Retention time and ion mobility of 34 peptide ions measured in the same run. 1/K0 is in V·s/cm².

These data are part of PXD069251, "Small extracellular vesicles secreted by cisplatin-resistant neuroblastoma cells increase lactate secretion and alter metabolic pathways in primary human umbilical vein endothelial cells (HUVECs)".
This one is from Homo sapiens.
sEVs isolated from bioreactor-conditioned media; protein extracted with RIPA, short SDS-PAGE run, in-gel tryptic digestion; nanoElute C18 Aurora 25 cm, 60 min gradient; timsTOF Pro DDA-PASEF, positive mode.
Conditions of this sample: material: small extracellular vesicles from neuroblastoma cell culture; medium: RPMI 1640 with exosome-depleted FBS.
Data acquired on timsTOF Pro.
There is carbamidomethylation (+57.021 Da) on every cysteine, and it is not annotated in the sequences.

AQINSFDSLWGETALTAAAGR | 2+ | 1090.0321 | 49.3 min | 1.214
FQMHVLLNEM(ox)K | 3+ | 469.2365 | 26.7 min | 0.780
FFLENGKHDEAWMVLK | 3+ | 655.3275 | 37.9 min | 0.916
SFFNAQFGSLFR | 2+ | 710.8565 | 50.3 min | 0.976
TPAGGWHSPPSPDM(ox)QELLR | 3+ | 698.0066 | 27.3 min | 0.861
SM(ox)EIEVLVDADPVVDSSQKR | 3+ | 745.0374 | 37.2 min | 0.987
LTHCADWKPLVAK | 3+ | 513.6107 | 18.4 min | 0.868
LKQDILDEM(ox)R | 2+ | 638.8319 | 16.6 min | 0.962
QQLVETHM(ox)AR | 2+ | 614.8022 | 9.5 min | 0.927
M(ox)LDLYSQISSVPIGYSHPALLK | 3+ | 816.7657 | 45.8 min | 1.084
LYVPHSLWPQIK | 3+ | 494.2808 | 38.6 min | 0.824
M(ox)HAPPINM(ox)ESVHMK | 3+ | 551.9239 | 13.1 min | 0.861
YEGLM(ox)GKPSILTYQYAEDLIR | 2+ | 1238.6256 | 44.5 min | 1.303
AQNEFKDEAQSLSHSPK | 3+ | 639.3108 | 16.6 min | 0.915
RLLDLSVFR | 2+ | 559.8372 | 37.4 min | 0.904
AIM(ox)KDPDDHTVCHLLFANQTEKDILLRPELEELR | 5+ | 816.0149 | 40.7 min | 1.044
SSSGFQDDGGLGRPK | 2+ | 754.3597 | 14.1 min | 1.004
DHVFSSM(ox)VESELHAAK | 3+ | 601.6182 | 23.7 min | 0.883
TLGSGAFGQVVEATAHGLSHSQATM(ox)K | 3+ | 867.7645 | 35.5 min | 1.118
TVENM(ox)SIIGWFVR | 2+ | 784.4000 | 50.0 min | 1.027
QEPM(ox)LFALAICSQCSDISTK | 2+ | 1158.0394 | 44.9 min | 1.261
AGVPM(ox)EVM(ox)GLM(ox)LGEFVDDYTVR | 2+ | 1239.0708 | 49.3 min | 1.289
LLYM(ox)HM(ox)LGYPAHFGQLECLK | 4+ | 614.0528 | 35.0 min | 0.910
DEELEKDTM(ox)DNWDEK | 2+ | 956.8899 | 20.5 min | 1.112
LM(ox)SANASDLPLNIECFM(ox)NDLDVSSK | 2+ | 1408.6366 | 50.5 min | 1.362
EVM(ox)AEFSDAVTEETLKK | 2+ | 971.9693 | 28.4 min | 1.220
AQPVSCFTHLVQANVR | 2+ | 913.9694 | 33.4 min | 1.219
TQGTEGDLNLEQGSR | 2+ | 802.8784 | 18.4 min | 1.009
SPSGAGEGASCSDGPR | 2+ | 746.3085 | 9.3 min | 0.966
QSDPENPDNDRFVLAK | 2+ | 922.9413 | 21.8 min | 1.128
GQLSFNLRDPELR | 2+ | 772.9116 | 32.3 min | 1.060
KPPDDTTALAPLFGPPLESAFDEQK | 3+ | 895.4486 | 49.8 min | 0.985
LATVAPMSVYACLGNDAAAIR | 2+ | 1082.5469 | 47.0 min | 1.222
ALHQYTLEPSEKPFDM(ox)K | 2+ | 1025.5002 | 22.5 min | 1.192